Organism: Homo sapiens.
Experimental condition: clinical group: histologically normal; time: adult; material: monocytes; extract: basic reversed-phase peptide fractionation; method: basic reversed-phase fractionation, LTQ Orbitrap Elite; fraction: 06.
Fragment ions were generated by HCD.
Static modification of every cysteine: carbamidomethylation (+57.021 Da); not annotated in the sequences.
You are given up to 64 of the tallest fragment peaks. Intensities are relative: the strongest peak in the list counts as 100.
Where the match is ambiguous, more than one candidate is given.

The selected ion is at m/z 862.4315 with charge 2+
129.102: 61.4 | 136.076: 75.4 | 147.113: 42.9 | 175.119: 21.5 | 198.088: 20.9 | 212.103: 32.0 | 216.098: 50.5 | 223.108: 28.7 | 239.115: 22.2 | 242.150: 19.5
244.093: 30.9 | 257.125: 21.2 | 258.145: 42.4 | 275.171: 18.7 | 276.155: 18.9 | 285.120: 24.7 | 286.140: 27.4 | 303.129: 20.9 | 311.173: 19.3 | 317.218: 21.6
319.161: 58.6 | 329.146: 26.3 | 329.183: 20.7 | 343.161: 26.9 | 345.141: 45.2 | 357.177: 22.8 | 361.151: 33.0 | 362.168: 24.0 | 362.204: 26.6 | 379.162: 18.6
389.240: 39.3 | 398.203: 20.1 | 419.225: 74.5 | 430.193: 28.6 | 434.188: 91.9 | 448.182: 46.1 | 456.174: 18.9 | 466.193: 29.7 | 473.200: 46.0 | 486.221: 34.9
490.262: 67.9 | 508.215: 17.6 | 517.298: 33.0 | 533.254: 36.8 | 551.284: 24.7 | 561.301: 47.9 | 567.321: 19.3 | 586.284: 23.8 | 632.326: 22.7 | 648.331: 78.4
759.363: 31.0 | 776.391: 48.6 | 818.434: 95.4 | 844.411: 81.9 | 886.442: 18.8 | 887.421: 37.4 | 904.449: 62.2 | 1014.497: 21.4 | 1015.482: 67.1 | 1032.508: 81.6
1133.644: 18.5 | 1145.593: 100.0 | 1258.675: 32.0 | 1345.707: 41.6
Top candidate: YSQSLLQQQSAAGSQK
Conf.: confident
Mods: none
Molecular formula: C72H118N22O27
Theoretical neutral mass: 1722.8537 Da
Matched intensity: 58%
Order not fixed by the main ion series: Y1-Q3
Annotation: y1-H2O 129.102, Y immonium 136.076, y1 147.113, internal SQ-H2O 198.088, internal SQ 216.098, a2 223.108, internal LQ 242.150, internal QQ 257.125, y2-NH3 258.145, y2 275.171, internal SQS-H2O 285.120, internal SQS 303.129, internal QSL-H2O 311.173, internal QSL 329.183, b3-H2O 361.151, y3 362.204, b3 379.162, y4 419.225, b4-H2O 448.182, b4 466.193, y5 490.262, y6 561.301, y7 648.331, y8-NH3 759.363, y8 776.391, y9-H2O 886.442, y9-NH3 887.421, y9 904.449, y10-H2O 1014.497, y10-NH3 1015.482, y10 1032.508, y11 1145.593, y12 1258.675, y13 1345.707